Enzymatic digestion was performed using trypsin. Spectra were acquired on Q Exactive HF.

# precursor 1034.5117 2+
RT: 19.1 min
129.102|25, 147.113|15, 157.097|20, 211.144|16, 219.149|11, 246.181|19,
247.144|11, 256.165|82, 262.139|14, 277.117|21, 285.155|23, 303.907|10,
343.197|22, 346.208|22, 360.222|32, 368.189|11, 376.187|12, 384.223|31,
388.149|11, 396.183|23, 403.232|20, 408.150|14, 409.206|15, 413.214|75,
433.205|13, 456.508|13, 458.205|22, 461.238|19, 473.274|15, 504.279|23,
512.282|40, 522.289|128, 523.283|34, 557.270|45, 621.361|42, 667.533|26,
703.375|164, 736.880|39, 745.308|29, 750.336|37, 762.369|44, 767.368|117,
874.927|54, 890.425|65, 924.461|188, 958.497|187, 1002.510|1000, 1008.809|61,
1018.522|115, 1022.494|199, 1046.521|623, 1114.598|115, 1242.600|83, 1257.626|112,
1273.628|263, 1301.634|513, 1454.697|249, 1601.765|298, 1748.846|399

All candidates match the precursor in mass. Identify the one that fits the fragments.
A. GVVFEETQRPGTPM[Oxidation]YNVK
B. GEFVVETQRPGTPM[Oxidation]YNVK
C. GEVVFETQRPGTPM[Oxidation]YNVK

A fits best.

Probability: 99%
Marked peaks: 129.10 a2 | 147.11 y1 | 157.10 b2 | 246.18 y2 | 256.17 b3 | 343.20 y3-NH3 | 346.21 internal VVF | 360.22 y3 | 376.19 internal VFE | 403.23 b4 | 523.28 y4 | 703.38 y6-CH4SO | 750.34 y6-NH3 | 762.37 b7 | 767.37 y6 | 890.43 b8 | 958.50 y9-CH4SO | 1002.51 precursor-CH4SO++ | 1018.52 a9 | 1022.49 y9 | 1046.52 b9 | 1114.60 y10-CH4SO | 1301.63 b12 | 1748.85 y15-CH4SO